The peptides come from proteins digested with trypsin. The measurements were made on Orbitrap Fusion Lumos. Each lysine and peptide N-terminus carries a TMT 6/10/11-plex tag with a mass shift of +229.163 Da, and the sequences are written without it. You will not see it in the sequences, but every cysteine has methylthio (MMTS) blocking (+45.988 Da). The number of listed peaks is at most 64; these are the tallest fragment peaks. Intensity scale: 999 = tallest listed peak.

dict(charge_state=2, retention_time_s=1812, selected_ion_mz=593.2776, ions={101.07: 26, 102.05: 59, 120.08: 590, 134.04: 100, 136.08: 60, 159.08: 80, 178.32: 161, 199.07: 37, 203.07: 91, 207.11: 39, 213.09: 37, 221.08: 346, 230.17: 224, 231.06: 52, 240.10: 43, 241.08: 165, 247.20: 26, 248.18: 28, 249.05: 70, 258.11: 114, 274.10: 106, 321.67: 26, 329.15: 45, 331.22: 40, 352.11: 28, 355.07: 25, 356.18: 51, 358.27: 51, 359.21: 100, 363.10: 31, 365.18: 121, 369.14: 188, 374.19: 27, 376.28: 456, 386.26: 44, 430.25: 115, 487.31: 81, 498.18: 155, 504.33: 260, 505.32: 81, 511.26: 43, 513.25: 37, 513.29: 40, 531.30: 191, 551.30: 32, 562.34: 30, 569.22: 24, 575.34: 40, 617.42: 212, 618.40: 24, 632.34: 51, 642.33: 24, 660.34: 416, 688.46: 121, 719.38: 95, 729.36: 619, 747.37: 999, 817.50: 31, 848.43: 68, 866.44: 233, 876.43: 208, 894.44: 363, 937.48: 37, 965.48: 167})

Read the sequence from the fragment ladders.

From precursor m/z 593.2776 and charge 2+, the neutral mass comes to 1184.541 Da.

b series, N-terminal end first, starting from the mass of a proton (1.007):
b1 359.21: +358.20 = E with the terminal +229.16
b2 430.25: +71.04 = A
b3 531.30: +101.05 = T
b4 660.34: +129.04 = E
b5 747.37: +87.03 = S
b6 894.44: +147.07 = F
b7 965.48: +71.04 = A
From the final b ion to the full peptide (MH+, water subtracted): 202.06 = a gap consistent with D + S

These singly charged ions give only part of the sequence: EATESFA<202.06>.

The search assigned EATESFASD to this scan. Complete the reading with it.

The gap of 202.06 is SD, calculated 202.059.
The peptide's calculated mass is 1184.540 Da.

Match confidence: 99%
Explained peaks: 102.05 immonium E | 120.08 immonium F | 134.04 y1 | 159.08 int(AS) | 203.07 y2-18 | 221.08 y2 | 230.17 intact tag | 274.10 y3-18 | 331.22 a1 | 359.21 b1 | 430.25 b2 | 513.29 b3-18 | 531.30 b3 | 632.34 a4 | 642.33 b4-18 | 660.34 b4 | 719.38 a5 | 729.36 b5-18 | 747.37 b5 | 866.44 a6 | 876.43 b6-18 | 894.44 b6 | 937.48 a7 | 965.48 b7